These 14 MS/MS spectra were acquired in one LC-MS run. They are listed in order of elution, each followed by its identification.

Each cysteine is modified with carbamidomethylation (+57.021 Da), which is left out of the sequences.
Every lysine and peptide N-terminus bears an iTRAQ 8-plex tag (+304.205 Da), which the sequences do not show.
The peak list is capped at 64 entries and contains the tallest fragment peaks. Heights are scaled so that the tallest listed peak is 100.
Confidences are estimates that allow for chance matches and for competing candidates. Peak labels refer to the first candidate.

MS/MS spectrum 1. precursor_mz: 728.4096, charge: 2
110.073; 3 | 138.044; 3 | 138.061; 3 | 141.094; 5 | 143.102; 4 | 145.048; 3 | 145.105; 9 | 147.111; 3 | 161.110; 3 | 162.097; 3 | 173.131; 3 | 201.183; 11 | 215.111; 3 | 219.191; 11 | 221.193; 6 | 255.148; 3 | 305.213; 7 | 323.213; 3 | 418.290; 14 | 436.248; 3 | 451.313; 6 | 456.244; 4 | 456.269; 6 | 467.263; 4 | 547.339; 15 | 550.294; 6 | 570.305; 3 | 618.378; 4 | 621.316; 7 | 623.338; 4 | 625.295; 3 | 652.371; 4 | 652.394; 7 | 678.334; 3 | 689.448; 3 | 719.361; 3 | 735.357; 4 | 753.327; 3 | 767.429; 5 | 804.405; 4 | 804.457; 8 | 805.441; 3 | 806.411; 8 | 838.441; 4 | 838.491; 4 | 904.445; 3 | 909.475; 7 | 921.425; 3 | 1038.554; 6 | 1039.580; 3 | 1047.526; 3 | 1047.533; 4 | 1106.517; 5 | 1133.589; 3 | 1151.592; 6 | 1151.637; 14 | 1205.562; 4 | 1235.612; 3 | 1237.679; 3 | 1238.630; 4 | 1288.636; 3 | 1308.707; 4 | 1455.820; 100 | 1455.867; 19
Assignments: 1455.82 (p); 547.34 (b2); 418.29 (b1); 305.21 (tag ion); 652.39 (y4); 451.31 (y1); 1038.55 (y8); 767.43 (y5); 618.38 (b3); 838.44 (y6)
Putative peptide: LEAADGGSK [0.90]

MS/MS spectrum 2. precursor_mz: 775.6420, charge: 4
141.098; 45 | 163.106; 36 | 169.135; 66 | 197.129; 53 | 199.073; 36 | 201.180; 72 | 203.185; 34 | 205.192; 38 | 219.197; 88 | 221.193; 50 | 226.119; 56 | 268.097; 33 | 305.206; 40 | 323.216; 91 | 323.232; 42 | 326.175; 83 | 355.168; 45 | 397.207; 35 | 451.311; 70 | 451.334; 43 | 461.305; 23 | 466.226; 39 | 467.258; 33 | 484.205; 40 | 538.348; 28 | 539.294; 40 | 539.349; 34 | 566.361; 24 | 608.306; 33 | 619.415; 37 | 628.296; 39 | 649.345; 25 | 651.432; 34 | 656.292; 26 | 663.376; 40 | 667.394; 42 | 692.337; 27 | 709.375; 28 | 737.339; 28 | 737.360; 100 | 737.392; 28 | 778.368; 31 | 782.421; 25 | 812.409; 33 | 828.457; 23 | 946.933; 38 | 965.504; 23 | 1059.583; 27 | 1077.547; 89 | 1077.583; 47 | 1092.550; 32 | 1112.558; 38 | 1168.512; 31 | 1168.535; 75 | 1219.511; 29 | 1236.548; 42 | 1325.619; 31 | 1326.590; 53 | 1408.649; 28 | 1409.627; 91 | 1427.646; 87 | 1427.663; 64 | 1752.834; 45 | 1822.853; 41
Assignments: 1409.63 (b11-NH3); 451.31 (y1); 1077.58 (y7); 667.39 (y3); 1822.85 (b15); 663.38 (b3); 539.29 (y7++); 946.93 (b16-NH3++); 1325.62 (b10); 1408.65 (b11-H2O); 1059.58 (y7-H2O); 828.46 (y13-H2O++); 461.31 (b1)
Putative peptide: RSDESSSNSATPVEASIPAQNTDK [0.90]

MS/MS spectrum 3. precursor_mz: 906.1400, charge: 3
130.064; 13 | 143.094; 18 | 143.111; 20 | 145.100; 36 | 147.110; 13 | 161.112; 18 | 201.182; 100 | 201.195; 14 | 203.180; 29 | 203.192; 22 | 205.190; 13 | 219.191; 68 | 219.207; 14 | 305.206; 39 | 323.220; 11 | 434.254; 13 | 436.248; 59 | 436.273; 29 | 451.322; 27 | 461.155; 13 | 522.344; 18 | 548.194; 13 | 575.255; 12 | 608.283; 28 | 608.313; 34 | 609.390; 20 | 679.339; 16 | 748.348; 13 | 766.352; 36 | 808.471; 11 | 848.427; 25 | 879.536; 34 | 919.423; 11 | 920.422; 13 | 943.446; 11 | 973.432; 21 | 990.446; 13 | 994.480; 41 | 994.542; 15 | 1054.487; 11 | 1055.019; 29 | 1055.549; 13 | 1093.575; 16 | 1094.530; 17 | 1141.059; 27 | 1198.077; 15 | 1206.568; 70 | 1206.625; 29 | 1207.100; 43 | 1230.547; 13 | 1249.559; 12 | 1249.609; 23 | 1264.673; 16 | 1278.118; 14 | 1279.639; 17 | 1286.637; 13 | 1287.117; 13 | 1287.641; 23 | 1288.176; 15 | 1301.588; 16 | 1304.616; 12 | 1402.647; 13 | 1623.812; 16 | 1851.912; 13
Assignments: 436.25 (b1); 994.48 (b7); 766.35 (b5); 608.31 (b3); 879.54 (y6); 1055.02 (y17++); 451.32 (y1); 1141.06 (y19++); 609.39 (y3); 522.34 (y2); 679.34 (b4); 1264.67 (y9); 1623.81 (y12); 994.54 (y7); 1851.91 (y14); 748.35 (b5-H2O); 990.45 (b16++); 808.47 (y5); 919.42 (b14++); 1054.49 (b17++)
Putative peptide: MGDASVEVTEENRDAAQSAK [0.99]

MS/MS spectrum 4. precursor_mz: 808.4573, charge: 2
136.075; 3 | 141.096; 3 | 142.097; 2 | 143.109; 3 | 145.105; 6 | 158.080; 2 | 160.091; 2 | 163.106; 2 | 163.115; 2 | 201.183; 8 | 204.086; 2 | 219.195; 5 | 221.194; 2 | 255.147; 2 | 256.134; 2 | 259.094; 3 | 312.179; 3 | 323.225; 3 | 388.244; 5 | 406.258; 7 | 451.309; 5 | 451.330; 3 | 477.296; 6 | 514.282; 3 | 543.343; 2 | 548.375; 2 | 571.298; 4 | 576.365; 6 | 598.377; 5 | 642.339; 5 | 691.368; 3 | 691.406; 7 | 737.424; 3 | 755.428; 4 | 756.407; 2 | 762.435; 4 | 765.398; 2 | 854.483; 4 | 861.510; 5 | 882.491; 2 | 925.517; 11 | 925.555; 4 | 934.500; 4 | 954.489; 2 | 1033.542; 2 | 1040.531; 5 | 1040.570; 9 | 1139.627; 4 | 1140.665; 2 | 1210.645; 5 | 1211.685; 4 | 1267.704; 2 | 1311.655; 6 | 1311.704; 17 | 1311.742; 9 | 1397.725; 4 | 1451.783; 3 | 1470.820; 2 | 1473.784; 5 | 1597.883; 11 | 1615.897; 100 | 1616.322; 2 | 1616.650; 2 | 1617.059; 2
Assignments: 925.52 (y11); 406.26 (b1); 691.41 (b4); 477.30 (b2); 576.37 (b3); 1040.53 (y12); 642.34 (y8); 861.51 (b6); 1210.65 (y14); 755.43 (y9); 1139.63 (y13); 571.30 (y7); 762.44 (b5); 854.48 (y10); 514.28 (y6); 255.15 (y2-NH3); 548.38 (a3)
Putative peptide: TAVDAVIAGGAGGPR [0.99]

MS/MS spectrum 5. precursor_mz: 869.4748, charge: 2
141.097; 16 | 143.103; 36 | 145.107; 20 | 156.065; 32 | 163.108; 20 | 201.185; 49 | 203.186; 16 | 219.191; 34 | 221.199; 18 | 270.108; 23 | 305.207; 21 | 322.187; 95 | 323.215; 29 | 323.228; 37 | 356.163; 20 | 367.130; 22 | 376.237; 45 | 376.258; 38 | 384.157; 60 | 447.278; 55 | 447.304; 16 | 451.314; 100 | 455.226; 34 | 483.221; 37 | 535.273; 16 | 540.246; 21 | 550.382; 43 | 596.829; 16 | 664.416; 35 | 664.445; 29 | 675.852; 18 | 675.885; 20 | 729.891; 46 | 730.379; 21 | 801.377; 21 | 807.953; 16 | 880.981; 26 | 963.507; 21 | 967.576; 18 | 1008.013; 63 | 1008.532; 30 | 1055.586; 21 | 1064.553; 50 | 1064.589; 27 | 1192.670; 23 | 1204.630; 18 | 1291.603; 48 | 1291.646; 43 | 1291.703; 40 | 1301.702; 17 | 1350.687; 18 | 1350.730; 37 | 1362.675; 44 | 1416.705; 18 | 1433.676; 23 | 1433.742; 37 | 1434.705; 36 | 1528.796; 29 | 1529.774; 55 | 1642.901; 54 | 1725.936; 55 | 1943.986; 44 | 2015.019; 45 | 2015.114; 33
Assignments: 322.19 (y2); 1362.68 (y12); 1291.65 (y11); 1301.70 (b10)
Putative peptide: AAPVTGFQQPDFR [0.90]

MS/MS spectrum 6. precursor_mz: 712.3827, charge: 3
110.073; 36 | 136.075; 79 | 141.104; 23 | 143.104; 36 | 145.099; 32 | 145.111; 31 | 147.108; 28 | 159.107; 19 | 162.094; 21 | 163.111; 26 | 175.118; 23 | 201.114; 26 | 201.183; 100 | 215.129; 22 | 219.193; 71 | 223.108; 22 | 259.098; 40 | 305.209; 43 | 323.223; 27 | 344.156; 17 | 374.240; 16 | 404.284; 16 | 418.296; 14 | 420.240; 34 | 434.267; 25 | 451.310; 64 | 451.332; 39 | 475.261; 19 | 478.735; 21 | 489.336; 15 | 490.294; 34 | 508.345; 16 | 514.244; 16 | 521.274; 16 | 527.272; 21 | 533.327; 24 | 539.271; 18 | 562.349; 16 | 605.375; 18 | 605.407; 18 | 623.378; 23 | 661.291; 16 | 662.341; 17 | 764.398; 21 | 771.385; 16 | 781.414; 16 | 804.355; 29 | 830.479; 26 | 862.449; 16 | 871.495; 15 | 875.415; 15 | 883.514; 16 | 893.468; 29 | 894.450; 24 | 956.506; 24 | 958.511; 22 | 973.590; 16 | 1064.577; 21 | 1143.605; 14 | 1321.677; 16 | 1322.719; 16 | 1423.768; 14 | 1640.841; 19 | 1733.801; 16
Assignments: 136.08 (Imm-Y); 451.31 (y1); 305.21 (tag ion); 894.45 (b5); 958.51 (y5); 539.27 (b2); 562.35 (y2-H2O)
Putative peptide: SM[+15.9949]LQNLGLQSYEK [0.90]

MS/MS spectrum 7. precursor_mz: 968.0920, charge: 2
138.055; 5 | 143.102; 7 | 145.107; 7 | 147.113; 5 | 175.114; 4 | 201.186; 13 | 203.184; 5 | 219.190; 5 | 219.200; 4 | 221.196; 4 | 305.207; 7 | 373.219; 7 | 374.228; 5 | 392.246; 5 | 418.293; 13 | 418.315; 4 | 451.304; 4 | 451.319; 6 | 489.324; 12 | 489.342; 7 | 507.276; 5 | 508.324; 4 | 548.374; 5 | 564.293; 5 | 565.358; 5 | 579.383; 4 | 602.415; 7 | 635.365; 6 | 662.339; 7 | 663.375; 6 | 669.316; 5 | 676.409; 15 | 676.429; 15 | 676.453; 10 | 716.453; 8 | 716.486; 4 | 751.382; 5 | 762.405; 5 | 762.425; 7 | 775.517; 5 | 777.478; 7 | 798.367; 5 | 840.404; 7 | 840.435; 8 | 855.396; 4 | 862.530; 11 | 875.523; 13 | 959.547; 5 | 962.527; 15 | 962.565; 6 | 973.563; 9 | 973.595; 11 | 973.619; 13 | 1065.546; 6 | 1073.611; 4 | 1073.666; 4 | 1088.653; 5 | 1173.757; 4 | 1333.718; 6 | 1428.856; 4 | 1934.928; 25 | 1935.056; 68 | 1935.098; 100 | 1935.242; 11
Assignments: 875.52 (b6); 862.53 (y6); 762.43 (b5); 451.32 (y1); 507.28 (b2); 564.29 (b3); 392.25 (b1); 1073.67 (b8); 579.38 (y3); 1173.76 (y9)
Putative peptide: SDGVVLVVSPVAGK [0.90]

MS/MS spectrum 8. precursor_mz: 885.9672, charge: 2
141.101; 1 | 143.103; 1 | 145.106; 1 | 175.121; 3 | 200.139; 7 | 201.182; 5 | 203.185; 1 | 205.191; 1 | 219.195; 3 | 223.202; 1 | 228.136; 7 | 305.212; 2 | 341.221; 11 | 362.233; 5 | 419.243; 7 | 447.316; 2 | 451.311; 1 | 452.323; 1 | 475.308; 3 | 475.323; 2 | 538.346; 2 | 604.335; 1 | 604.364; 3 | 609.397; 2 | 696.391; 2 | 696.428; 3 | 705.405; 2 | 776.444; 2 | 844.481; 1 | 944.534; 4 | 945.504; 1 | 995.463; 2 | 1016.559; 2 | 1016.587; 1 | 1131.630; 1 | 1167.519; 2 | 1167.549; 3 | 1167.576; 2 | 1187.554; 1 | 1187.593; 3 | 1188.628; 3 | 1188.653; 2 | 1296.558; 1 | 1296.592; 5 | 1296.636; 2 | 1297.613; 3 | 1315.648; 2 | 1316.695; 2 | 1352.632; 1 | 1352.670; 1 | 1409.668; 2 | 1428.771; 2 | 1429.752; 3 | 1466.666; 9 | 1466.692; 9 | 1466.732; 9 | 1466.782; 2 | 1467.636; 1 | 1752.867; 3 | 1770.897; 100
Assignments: 1770.90 (p); 419.24 (y3); 362.23 (b1); 1296.59 (y11); 604.36 (b3); 1167.55 (y10); 175.12 (y1); 475.32 (b2); 1409.67 (y12); 305.21 (tag ion); 995.46 (y8); 776.44 (b5); 705.41 (b4); 447.32 (a2); 1352.67 (b10)
Putative peptide: GIETATTMQDLMR [0.90]

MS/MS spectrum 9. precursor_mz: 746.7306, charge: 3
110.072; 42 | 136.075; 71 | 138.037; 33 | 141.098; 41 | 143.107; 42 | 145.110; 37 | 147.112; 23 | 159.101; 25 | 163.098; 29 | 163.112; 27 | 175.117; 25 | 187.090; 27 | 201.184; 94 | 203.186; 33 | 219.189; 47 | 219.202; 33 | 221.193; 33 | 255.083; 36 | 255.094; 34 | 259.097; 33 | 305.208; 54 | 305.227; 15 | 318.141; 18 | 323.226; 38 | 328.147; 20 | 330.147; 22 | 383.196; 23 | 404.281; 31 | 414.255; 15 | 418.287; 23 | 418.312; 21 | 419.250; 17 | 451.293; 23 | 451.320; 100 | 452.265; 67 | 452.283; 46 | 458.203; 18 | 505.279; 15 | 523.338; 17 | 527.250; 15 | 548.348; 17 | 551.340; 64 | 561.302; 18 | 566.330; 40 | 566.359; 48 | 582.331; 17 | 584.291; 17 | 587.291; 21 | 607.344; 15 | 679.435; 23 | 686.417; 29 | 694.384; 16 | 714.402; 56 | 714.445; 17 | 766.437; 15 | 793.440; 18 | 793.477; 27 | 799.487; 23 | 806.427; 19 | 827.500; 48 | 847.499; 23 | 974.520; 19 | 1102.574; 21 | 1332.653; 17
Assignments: 451.32 (y1); 136.08 (Imm-Y); 551.34 (b2); 714.40 (b3); 827.50 (b4); 452.28 (b1); 686.42 (a3); 793.48 (y4); 679.44 (y3); 1102.57 (b7); 974.52 (b5); 1332.65 (b9)
Putative peptide: FVYLM[+15.9949]GADDINLDK [0.99]

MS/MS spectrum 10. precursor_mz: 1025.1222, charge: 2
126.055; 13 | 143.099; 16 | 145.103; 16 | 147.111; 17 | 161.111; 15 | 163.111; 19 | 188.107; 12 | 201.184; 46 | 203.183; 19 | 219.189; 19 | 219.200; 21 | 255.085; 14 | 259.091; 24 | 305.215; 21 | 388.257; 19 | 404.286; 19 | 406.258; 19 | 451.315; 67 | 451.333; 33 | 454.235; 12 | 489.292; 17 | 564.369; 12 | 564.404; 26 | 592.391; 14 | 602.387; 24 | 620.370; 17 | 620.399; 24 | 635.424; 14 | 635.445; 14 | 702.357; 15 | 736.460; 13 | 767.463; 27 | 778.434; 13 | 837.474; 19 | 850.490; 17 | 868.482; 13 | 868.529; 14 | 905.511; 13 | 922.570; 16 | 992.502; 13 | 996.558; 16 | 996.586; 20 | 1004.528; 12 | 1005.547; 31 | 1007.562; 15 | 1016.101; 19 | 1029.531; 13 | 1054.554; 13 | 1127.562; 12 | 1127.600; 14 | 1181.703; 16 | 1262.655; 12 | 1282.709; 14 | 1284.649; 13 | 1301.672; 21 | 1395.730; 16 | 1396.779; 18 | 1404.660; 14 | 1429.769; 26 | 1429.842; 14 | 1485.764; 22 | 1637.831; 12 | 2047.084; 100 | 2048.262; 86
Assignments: 451.32 (y1); 767.46 (b4); 564.40 (y2); 1429.77 (y10); 602.39 (b3-H2O); 620.40 (b3); 1485.76 (b11); 1301.67 (b9); 406.26 (b1); 1016.10 (p-H2O++); 850.49 (b5-H2O); 489.29 (b2-H2O); 1181.70 (y8); 922.57 (y6); 996.56 (b6); 592.39 (a3); 1127.60 (b7); 635.45 (y3); 1282.71 (y9); 1284.65 (b9-NH3)
Putative peptide: TTIFTQMSSLAIK [0.99]

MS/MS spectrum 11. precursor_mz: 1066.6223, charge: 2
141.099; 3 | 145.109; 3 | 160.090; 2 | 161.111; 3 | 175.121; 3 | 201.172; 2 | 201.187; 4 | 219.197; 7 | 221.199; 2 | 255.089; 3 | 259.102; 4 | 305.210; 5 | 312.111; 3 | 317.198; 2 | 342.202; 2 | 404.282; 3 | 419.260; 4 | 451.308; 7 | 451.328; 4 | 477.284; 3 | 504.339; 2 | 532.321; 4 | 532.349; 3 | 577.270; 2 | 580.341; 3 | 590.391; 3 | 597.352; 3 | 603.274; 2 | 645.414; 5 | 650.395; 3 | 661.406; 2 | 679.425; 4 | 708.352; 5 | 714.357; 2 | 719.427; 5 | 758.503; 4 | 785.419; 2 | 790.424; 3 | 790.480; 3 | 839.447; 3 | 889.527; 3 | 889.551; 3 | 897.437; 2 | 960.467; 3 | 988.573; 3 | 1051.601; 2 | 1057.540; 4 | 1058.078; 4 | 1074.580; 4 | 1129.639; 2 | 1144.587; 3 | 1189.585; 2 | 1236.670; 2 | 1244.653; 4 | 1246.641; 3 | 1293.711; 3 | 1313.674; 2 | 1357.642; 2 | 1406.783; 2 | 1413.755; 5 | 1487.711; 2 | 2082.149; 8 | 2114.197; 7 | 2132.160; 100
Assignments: 1413.76 (y13); 719.43 (b4); 1058.08 (p-NH3++); 1144.59 (y10); 590.39 (b3); 175.12 (y1); 889.53 (b6)
Putative peptide: TALEAVVSANEELVQVR [0.90]

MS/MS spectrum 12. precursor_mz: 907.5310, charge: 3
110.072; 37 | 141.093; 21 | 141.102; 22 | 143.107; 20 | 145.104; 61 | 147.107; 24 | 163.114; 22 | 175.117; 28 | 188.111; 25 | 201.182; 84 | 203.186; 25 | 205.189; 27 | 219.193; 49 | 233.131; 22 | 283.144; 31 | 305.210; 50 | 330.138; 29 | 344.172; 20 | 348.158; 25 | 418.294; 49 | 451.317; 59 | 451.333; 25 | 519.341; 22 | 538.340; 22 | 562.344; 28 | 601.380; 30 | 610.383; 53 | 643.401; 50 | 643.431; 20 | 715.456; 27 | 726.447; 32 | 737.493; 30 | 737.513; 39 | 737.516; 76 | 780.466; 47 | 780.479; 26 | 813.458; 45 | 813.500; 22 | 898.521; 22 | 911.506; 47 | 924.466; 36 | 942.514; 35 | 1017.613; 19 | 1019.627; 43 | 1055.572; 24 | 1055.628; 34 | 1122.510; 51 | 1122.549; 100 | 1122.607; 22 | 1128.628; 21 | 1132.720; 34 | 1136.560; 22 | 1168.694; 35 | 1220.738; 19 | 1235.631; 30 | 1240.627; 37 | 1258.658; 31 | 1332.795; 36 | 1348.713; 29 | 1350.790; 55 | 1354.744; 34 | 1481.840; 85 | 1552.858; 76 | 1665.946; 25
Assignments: 1481.84 (b8); 1552.86 (b9); 451.32 (y1); 1350.79 (b7); 610.38 (b6++); 305.21 (tag ion); 1019.63 (b4); 737.51 (b1); 1332.80 (b7-H2O); 942.51 (y5); 1168.69 (y7); 1132.72 (b5); 726.45 (y3); 601.38 (b6-H2O++); 562.34 (y2-NH3); 1665.95 (b10)
Putative peptide: KPANISMMAILESFQK [0.99]
Probably mixed in: IGPAHMPYSLLLPTSDEGLTFR, 3+, precursor 907.17. Ions: 175.12 (y1); 643.40 (b4); 780.47 (b5); 911.51 (b6); 1258.66 (b9); 1348.71 (y12)

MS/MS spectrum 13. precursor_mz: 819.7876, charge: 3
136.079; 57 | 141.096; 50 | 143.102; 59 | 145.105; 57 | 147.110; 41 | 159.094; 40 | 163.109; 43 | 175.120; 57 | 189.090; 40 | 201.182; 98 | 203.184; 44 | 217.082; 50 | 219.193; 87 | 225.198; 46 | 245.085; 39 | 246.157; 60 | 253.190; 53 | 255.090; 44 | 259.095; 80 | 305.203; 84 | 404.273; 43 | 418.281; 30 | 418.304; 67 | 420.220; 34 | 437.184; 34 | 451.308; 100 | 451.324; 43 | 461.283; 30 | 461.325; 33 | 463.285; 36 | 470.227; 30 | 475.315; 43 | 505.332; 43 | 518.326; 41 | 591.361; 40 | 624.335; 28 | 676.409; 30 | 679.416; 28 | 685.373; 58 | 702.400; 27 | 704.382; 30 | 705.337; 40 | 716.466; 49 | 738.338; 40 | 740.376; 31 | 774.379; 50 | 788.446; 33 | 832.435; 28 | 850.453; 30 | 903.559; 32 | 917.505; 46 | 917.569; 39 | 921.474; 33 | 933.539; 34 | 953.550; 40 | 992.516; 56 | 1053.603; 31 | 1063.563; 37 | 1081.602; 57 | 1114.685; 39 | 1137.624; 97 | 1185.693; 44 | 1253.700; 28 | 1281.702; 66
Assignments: 1281.70 (b8); 1081.60 (b6); 175.12 (y1); 992.52 (y9); 591.36 (b2-NH3); 953.55 (b5); 1063.56 (y10); 921.47 (y8); 850.45 (y7); 832.44 (y7-H2O); 1253.70 (a8)
Putative peptide: RFPTFQAELAAAAYQALER [0.90]

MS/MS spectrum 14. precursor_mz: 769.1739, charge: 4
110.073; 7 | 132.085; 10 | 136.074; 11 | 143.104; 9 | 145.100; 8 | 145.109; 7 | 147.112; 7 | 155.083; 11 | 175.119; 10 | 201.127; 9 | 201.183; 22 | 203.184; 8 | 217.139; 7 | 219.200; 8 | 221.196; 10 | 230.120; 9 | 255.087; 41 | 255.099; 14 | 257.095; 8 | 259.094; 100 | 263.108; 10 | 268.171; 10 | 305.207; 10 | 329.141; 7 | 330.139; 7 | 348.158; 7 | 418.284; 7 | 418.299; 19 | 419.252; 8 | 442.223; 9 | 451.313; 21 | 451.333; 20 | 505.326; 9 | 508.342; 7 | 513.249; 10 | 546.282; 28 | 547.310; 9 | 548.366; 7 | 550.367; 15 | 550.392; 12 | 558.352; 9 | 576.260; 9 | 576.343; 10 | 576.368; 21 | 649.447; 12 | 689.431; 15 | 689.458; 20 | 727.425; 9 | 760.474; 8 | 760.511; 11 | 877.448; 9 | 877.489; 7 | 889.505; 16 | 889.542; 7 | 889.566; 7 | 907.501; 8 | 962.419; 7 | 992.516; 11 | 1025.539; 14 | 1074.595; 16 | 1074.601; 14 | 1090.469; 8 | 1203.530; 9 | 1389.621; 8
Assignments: 451.31 (y1); 576.37 (b3); 689.46 (b4); 418.30 (b1); 1074.60 (b8); 649.45 (y3); 550.39 (y2); 136.07 (Imm-Y); 505.33 (b2); 558.35 (b3-H2O); 760.47 (b5); 548.37 (a3); 889.54 (b6)
Putative peptide: LSAIAENAPGLMFMPSYIDVVVK [0.90]

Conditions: The analysed material came from Arachis hypogaea. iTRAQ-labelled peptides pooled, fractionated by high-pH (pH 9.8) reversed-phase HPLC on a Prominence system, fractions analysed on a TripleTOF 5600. Sample details: run type: fraction series; material: shell; extract: high-pH reversed-phase peptide fraction; itraq channels: mixed treatment conditions. The sample was digested using trypsin. Analysis was carried out on TripleTOF 5600.